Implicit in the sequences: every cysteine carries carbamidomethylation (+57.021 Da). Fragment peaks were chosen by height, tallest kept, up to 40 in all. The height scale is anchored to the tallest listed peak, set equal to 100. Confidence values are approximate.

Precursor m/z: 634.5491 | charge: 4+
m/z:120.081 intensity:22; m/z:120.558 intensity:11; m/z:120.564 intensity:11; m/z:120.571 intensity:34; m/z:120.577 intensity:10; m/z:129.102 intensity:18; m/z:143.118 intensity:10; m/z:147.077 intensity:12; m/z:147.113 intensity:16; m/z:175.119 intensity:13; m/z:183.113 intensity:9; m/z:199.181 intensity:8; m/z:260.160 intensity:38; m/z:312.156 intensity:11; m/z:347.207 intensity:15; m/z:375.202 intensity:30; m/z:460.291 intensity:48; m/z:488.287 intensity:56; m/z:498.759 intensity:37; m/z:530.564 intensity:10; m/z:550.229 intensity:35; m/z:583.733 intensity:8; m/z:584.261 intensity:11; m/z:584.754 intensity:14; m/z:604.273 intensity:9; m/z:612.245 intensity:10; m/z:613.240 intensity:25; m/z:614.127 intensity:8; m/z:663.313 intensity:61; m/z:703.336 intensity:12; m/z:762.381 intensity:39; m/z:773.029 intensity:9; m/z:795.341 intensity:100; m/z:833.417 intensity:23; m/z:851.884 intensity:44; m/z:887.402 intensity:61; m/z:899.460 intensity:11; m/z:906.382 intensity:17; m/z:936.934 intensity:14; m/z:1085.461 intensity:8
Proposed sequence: FADGHSTCTRLNGGDIAVLCQDK
Estimated confidence: highly likely, 90%
Also possible: nothing close
Calculated mass: 2534.1642 Da
Mass error: +1.2 ppm
Cleavages seen: 7 of 22
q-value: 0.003
From protein: Mitotic chromosome and X-chromosome-associated protein mix-1 (mix-1, Q09591)
Species: Caenorhabditis elegans
Precursor neutral mass: 2534.167 Da
Order not fixed by the main ion series: F1-A2, D3-D15, C20-D22
Labelled peaks:
147.113: y1
550.229: y4
663.313: y5
762.381: y6
833.417: y7
773.029: y21+++
795.341: b15++
530.564: b15+++
851.884: b16++
887.402: b17++
936.934: b18++
129.102: y1-H2O
120.081: F immonium

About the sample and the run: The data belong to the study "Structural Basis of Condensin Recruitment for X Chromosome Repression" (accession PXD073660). The sample analysed here came from Caenorhabditis elegans. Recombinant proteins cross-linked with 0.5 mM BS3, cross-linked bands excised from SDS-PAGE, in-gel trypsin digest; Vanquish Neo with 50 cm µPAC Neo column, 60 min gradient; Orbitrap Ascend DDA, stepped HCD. The sample: treatment: BS3 cross-linking; dose: 0.5 mM BS3; extract: in-gel trypsin digest of cross-linked bands. The digest was prepared with trypsin. MS/MS acquired on Orbitrap Ascend.